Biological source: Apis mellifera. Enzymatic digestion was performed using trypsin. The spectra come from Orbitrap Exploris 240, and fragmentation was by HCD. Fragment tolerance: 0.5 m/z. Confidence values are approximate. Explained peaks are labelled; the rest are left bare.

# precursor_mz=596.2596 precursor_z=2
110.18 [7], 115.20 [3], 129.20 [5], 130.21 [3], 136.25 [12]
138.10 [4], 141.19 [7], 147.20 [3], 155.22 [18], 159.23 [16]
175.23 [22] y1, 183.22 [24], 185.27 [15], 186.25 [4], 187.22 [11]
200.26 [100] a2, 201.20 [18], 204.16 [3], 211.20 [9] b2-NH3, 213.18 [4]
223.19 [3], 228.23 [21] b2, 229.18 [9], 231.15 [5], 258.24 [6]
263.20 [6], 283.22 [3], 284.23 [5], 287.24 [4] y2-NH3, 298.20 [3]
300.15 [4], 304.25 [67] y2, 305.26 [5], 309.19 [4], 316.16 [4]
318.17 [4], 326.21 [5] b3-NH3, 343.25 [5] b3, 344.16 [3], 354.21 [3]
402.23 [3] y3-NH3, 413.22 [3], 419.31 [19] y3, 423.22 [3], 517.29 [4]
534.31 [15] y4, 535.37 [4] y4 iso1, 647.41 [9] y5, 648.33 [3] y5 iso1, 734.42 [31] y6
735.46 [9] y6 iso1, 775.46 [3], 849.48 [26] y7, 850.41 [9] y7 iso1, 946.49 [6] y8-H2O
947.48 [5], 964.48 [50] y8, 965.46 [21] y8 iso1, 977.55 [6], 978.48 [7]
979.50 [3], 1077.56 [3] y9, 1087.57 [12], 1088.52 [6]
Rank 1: NLDDSIDDER
Probability correct: 99%
Could also be: none
Modified residues: none; Mass error: -0.4 ppm; Bonds covered: 9 of 9; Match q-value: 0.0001; Species: Apis mellifera; Neutral mass: 1190.505 Da